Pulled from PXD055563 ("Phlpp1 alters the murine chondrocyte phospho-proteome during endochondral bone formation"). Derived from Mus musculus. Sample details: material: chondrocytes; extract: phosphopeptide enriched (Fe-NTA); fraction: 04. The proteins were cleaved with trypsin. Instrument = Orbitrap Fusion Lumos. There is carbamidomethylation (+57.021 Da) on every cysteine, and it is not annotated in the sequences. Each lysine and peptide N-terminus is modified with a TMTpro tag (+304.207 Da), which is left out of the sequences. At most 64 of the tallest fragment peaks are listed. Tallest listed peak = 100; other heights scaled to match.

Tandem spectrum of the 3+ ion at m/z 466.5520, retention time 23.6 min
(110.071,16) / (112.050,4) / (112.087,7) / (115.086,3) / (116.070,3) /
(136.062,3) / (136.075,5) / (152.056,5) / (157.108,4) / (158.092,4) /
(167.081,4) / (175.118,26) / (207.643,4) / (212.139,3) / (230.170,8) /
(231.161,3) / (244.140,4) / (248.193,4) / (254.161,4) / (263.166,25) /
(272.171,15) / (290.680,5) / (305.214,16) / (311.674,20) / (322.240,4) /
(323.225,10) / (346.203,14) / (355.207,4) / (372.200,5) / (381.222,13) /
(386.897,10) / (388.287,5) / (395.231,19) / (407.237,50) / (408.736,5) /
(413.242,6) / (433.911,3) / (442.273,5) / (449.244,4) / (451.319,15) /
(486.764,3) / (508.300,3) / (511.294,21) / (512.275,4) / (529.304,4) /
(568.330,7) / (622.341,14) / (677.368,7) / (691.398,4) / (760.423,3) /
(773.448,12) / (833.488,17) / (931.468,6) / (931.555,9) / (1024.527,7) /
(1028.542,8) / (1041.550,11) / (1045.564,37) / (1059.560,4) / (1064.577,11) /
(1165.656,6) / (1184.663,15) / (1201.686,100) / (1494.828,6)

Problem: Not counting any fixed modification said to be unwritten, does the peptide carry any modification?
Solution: Yes, record phosphorylation on S2 and phosphorylation on S4.

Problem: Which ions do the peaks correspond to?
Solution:
* 175.118 = y1
* 263.166 = y4²⁺
* 511.294 = b2-H3PO4
* 305.214 = whole tag
* 110.071 = imm. H
* 272.171 = y2
* 346.203 = y6-H3PO4²⁺
* 112.087 = imm. R-NH3
* 442.273 = b1
* 157.108 = y1-H2O
* 691.398 = y6-H3PO4
* 158.092 = y1-NH3
* 254.161 = y2-H2O
* 508.300 = y4-NH3

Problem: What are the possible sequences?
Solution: HS(ph)PS(ph)PRPR
Est. probability: 0.99

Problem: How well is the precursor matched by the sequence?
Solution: +0.2 ppm, based on a calculated m/z of 466.5519.